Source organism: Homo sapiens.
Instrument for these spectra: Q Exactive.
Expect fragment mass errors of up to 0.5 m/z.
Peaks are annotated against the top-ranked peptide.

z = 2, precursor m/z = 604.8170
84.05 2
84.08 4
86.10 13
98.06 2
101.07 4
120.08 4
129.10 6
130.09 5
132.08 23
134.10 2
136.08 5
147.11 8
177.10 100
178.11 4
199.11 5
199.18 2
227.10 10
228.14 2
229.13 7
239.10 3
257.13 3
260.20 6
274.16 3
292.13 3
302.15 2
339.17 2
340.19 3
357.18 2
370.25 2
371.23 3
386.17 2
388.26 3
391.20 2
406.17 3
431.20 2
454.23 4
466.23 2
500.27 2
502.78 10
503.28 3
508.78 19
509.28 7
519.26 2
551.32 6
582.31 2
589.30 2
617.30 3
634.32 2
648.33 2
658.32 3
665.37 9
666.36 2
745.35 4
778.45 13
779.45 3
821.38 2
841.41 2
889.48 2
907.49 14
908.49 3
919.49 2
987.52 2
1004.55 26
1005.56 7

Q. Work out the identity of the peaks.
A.
imm L/I 86.10
imm F 120.08
y1-H2O 129.10
y1 147.11
a2 274.16
y8^2 454.23
y5-H2O 500.27
y6 665.37
y6 M+1 666.36
y7 778.45
y7 M+1 779.45
y8-H2O 889.48
y8 907.49
y8 M+1 908.49

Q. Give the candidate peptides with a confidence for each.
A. [+42.0106]-MQELFVSKGK (0.98)

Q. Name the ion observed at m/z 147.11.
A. Assignment for m/z 147.11: y1, i.e. the last residue (K), charge 1+.

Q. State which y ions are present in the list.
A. y1, y6, y7 and y8.